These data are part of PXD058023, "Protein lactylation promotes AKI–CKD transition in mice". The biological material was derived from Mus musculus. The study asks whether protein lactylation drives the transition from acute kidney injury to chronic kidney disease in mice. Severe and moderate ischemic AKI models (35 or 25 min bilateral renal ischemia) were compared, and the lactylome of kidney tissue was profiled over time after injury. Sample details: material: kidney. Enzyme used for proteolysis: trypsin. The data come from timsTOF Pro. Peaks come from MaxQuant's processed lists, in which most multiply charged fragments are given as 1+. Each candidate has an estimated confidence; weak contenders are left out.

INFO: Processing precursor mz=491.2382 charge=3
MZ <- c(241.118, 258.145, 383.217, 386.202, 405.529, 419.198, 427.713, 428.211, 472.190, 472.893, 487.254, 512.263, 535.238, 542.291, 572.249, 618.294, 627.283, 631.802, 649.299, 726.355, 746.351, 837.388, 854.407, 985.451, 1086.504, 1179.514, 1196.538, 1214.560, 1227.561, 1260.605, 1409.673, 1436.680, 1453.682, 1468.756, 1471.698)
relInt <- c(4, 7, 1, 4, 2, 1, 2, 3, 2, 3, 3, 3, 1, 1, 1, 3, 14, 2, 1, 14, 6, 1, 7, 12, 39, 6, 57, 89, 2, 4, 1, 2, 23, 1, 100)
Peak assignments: y3 +HAR (383.217); y4 +E (512.263); y5 +D (627.283); y6 +V (726.355); y7 +Q (854.407); y7^2+ (427.713); y8 +M (985.451); y9 +T (1086.504); y10 +Q (1214.560); b2 +GK(lac) (258.145); b3 +Q (386.202); b4 +T (487.254); b5 +M (618.294); b6 +Q (746.351); b11^2+ (649.299); y7-NH3 (837.388); y7-NH3^2+ (419.198); y9-NH3^2+ (535.238); y10-H2O (1196.538); b2-NH3 (241.118); p (1471.698); y7^2+ isotope (428.211)
Top candidate: GK(lac)QTMQVDEHAR
Certainty: 90%
Precursor mass error: +2.9 ppm
Explained intensity: 88%
Backbone bonds with an ion: 9 of 11
From protein: 3-ketoacyl-CoA thiolase, mitochondrial (Acaa2, Q8BWT1)
Residues: 213-224
Protein's organism: Mus musculus
Order taken from the database: G1-K2, H10-A11